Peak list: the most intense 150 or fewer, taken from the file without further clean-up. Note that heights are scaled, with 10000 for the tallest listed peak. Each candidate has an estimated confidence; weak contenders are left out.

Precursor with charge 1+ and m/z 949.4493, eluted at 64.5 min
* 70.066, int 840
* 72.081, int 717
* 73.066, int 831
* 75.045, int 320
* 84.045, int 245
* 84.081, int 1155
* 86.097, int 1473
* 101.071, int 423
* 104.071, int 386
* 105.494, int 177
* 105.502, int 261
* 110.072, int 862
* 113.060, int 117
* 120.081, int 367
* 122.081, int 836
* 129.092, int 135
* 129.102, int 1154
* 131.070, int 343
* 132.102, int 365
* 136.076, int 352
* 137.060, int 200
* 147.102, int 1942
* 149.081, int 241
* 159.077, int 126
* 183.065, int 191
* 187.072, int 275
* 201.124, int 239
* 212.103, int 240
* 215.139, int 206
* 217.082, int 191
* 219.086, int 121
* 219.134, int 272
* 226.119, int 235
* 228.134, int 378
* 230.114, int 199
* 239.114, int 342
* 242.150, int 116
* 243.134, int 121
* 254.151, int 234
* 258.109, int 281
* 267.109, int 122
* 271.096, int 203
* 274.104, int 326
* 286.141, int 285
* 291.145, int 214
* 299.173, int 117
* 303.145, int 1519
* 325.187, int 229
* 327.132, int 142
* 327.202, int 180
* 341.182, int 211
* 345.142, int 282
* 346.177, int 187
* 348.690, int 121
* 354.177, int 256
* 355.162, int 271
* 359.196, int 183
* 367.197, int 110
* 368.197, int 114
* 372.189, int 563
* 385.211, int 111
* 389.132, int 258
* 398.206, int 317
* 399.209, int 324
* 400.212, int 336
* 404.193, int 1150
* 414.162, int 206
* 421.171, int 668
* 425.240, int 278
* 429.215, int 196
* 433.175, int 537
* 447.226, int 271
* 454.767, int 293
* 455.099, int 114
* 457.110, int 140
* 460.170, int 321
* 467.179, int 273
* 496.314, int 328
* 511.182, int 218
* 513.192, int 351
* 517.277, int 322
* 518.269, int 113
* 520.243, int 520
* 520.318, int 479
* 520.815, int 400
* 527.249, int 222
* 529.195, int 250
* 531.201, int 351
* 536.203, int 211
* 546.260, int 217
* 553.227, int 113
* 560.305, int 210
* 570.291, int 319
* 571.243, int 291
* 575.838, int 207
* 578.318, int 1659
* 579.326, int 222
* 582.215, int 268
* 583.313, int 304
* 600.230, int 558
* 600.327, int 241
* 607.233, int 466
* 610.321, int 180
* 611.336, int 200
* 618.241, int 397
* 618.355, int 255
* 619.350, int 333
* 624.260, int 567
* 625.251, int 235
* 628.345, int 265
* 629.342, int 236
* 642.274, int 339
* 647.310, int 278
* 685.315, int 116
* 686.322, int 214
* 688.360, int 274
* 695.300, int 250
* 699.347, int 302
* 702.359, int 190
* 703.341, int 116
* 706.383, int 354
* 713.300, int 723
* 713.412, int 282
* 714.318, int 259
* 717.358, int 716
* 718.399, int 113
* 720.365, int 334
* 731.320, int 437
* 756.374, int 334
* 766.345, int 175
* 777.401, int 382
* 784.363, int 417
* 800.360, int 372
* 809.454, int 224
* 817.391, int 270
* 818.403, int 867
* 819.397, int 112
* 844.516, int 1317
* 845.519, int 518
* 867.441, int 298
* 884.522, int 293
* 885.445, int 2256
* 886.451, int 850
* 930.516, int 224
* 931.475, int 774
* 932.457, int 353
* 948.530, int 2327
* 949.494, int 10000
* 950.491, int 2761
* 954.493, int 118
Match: GDIM[+15.9949]ITHF [0.99]
Mods: oxidation on M4
Theoretical neutral mass: 948.4375 Da
Share of listed intensity explained: 17%
Taxon: Homo sapiens
Fragment ions: 885.45 [precursor-CH4SO], 303.15 [y(2)], 86.10 [imm L/I], 404.19 [y(3)], 110.07 [imm H], 886.45 [precursor-CH4SO+i], 433.18 [b(4)], 784.36 [b(7)], 777.40 [y(6)], 120.08 [imm F], 720.37 [b(7)-CH4SO], 756.37 [a(7)], 517.28 [y(4)], 286.14 [b(3)], 647.31 [b(6)], 546.26 [b(5)], 766.35 [b(7)-H2O]
Likely interfering peptide: KDQPTFTL (1+, m/z 949.50): 132.10 [y(1)], 372.19 [b(3)], 570.29 [b(5)], 578.32 [y(5)], 717.36 [b(6)], 818.40 [b(7)]

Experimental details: Sample species: Homo sapiens. No enzymatic digestion preceded the measurement of these peptides. The peptide ions were fragmented by HCD; the mass spectrometer was Q Exactive.